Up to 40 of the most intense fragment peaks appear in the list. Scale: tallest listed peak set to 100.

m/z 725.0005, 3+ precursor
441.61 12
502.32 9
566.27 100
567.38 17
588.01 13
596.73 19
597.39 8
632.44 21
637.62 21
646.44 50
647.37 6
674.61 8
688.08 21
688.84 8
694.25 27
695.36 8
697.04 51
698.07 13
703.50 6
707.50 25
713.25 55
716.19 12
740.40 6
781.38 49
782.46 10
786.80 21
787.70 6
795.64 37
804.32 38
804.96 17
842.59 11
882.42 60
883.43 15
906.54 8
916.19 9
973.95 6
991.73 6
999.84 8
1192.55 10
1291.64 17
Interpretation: GGLDFTKDDENVTSQPFM[Oxidation]R (confidence 90%)
Elemental formula: C92H141N25O34S
Theoretical neutral mass: 2171.9793 Da
Precursor error: +0.1 ppm
Bonds covered: 8 of 18
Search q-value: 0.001
Observed mass: 2171.980 Da
Residues whose order the peaks leave open: G1-D4, T6-N11, P16-M18
Identified fragments:
566.27: y_4
567.38: y_4 isotope
588.01: b_11-H2O++
596.73: b_11++
646.44: b_12++
688.08: b_13-H2O++
694.25: y_5
695.36: y_5 isotope
697.04: b_13++
740.40: b_14++
781.38: y_6
782.46: y_6 isotope
795.64: b_15-H2O++
804.32: b_15++
842.59: y_14++
882.42: y_7
883.43: y_7 isotope
916.19: y_15++
999.84: b_18++
1192.55: b_11
1291.64: b_12

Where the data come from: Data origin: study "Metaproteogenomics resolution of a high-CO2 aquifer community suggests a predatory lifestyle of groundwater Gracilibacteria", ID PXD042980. Sample details: organism: groundwater microbial community; material: filtered groundwater biomass; setting: high-CO2 cold-water geyser groundwater; extract: SDS protein extract, in-gel tryptic digest. Proteins were cut into peptides with trypsin. Spectra were recorded on LTQ Orbitrap Elite using CID fragmentation. Fragment masses are of low resolution, good to about 0.5 m/z.